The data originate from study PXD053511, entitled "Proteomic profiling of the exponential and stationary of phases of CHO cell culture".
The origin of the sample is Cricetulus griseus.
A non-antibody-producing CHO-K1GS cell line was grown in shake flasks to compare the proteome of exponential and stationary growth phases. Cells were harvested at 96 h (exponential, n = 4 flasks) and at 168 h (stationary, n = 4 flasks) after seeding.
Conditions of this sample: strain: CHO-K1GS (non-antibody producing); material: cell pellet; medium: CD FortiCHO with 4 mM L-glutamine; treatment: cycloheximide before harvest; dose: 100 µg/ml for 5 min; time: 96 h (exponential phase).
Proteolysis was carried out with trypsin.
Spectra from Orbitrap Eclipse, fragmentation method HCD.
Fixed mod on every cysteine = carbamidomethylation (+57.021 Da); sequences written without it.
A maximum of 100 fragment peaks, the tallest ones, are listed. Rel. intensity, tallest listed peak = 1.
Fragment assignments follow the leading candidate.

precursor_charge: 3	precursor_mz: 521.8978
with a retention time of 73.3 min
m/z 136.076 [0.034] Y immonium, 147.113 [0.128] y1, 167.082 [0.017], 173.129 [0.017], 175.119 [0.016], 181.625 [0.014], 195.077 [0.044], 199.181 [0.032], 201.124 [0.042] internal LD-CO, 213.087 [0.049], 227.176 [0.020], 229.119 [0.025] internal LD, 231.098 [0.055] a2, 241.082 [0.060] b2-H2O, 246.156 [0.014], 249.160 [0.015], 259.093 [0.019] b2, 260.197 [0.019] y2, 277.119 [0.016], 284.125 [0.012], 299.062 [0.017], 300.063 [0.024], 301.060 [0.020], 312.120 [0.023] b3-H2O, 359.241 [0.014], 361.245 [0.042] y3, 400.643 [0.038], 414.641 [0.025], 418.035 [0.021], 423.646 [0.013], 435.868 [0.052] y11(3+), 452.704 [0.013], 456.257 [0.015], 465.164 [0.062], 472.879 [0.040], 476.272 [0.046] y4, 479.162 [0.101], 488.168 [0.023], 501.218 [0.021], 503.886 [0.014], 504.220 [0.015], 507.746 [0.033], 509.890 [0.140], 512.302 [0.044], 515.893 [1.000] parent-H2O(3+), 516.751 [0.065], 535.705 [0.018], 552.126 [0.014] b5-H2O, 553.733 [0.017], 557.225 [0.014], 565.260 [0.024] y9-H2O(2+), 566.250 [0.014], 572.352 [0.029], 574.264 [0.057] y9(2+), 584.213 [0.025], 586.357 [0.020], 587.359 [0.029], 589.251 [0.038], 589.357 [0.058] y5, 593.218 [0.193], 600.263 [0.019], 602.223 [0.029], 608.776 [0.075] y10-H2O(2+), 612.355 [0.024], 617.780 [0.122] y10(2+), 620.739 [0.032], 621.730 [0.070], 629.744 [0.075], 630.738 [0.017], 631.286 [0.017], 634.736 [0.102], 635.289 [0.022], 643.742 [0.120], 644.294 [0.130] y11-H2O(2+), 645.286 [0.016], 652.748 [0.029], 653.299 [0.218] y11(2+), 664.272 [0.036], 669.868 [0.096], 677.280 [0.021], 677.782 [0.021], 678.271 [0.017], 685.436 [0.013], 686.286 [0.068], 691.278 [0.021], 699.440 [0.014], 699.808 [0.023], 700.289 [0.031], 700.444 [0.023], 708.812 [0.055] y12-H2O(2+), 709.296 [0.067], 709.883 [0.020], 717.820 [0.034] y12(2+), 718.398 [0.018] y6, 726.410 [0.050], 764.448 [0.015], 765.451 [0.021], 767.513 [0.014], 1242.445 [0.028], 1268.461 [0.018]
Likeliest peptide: EEASDYLELDTIK, carrying a calcium ion in place of two protons (+37.947 Da) at an undetermined site
Probability: 90%
Lower-ranked matches: none
From protein: Endoplasmin (Hsp90b1, G3HQM6)